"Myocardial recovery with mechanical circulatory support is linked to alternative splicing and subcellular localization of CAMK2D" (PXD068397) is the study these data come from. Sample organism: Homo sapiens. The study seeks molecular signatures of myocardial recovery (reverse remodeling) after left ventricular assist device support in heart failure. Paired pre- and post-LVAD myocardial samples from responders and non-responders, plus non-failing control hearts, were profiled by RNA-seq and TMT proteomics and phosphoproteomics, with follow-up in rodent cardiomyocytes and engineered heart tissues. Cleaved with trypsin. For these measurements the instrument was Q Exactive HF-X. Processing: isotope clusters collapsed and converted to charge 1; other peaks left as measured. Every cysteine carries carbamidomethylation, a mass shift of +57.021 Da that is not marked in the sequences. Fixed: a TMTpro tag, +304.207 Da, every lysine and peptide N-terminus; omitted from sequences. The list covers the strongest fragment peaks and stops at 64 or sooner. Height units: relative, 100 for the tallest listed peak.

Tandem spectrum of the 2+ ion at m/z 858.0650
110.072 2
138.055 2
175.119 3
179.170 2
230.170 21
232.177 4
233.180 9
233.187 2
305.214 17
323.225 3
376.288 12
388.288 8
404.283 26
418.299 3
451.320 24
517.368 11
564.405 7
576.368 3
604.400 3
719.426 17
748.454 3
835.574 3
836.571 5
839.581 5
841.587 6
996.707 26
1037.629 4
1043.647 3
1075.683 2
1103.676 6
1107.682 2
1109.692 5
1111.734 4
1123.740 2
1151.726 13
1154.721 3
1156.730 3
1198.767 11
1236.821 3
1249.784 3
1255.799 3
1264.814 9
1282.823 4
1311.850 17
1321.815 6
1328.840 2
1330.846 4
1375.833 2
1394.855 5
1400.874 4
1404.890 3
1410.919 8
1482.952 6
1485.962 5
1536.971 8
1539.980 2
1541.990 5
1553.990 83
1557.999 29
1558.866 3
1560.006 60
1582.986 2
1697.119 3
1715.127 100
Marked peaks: 451.320 y1 | 564.405 y2 | 996.707 y3 | 1111.734 y4 | 1198.767 y5 | 1311.850 y6 | 404.283 b1 | 517.368 b2 | 604.400 b3 | 719.426 b4 | 1151.726 b5 | 576.368 b5++ | 1264.814 b6 | 376.288 a1 | 1123.740 a5 | 1236.821 a6 | 1715.127 precursor | 748.454 int. LSDK | 305.214 tag ion
Top candidate: VLSDKLK (confidence 99%)
Mass error: -1.2 ppm
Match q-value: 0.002
Source protein: Tropomyosin alpha-1 chain (TPM1, P09493)
Observed mass: 1714.115 Da